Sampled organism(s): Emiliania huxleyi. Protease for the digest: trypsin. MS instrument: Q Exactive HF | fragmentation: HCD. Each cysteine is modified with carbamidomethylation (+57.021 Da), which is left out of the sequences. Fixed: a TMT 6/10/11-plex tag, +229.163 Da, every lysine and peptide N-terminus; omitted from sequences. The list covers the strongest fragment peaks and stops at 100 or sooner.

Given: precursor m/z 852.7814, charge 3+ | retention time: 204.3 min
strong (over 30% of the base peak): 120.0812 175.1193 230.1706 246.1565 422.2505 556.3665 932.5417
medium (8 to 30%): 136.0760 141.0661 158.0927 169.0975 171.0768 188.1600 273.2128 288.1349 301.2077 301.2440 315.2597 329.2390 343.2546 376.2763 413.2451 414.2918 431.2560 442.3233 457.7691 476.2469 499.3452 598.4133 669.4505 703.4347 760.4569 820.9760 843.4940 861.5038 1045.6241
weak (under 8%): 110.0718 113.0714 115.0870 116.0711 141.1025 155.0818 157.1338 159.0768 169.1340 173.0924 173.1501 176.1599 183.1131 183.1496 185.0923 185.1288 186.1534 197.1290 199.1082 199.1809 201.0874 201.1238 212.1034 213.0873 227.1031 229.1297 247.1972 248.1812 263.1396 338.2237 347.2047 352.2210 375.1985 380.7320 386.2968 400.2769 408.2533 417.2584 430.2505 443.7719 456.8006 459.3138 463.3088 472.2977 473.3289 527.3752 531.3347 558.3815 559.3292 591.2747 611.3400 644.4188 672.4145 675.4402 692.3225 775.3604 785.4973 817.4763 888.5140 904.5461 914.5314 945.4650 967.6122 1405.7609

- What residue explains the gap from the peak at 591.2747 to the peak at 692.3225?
  A residue mass of 101.0477, that of threonine (T), matches the observed gap of 101.0478.

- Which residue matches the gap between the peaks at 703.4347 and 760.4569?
  The spacing comes out at 57.0222. That corresponds to glycine (G), residue mass 57.0215.

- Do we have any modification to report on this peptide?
  Affirmative: oxidation on M17.

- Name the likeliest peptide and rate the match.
  VLGGFGTAIISTSNGLM[+15.9949]TDTEAR - secure, 99%

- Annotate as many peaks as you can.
  intact tag at 230.17 | immonium F at 120.08 | b4 at 556.37 | b8 at 932.54 | y2 at 246.16 | y1 at 175.12 | b7-H2O at 843.49 | b1 at 329.24 | b5 at 703.43 | y4 at 476.25 | b2 at 442.32 | b7 at 861.50 | b3 at 499.35 | a1 at 301.24 | y1-NH3 at 158.09 | b6 at 760.46 | b9 at 1045.62 | b8-H2O at 914.53 | y6 at 692.32 | y7-CH4SO at 775.36 | y5 at 591.27 | y2-NH3 at 229.13 | y3 at 375.20 | a8 at 904.55 | a5 at 675.44 | y9-CH4SO at 945.47

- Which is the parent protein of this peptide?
  Small ribosomal subunit protein uS8c (rps8, Q4G354), residues 97 to 119.

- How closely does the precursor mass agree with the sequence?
  The calculated m/z equals 852.7774; accordingly, the error equals +4.7 ppm.

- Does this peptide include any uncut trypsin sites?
  No missed sites.